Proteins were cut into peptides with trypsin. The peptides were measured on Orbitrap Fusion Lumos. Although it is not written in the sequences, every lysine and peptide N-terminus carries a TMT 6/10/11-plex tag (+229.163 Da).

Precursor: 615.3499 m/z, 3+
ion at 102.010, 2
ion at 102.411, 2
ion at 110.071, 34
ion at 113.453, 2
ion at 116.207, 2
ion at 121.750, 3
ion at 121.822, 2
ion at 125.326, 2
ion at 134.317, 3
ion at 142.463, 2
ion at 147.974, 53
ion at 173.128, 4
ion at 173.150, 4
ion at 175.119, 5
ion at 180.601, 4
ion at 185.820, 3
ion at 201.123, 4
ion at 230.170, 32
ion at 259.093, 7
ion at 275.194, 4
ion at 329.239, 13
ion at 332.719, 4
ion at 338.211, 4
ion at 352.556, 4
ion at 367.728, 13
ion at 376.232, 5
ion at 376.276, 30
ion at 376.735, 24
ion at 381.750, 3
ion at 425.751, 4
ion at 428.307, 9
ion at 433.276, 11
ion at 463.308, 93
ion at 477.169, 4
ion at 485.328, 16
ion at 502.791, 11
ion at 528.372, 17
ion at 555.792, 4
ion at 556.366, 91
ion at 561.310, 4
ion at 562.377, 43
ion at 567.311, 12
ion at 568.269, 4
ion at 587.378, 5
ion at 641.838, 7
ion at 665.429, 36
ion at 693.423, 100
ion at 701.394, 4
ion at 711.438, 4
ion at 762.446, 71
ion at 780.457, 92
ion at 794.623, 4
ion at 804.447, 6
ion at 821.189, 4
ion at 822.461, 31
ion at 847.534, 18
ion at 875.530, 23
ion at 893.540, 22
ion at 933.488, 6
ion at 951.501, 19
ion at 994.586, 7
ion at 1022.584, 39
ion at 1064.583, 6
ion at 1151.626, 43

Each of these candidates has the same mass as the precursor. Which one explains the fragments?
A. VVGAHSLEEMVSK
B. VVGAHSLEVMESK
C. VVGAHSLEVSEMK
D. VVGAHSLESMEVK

A: VVGAHSLEEMVSK. Matched b and y ions stand at 16 for A, 14 for B, 13 for C and 13 for D.

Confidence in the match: near certain, 99%
Interpreted peaks: 110.071 imm(H); 173.128 int(SL-28); 201.123 int(SL); 230.170 intact tag; 259.093 int(EE); 329.239 b(1); 338.211 b(5)-18^2; 376.276 y(1); 428.307 b(2); 463.308 y(2); 485.328 b(3); 502.791 b(8)-18^2; 528.372 a(4); 556.366 b(4); 562.377 y(3); 567.311 b(9)-18^2; 641.838 b(10)^2; 665.429 a(5); 693.423 b(5); 762.446 b(6)-18; 780.457 b(6); 804.447 y(5)-18; 822.461 y(5); 875.530 b(7)-18; 893.540 b(7); 933.488 y(6)-18; 951.501 y(6); 994.586 a(8); 1022.584 b(8); 1064.583 y(7); 1151.626 b(9)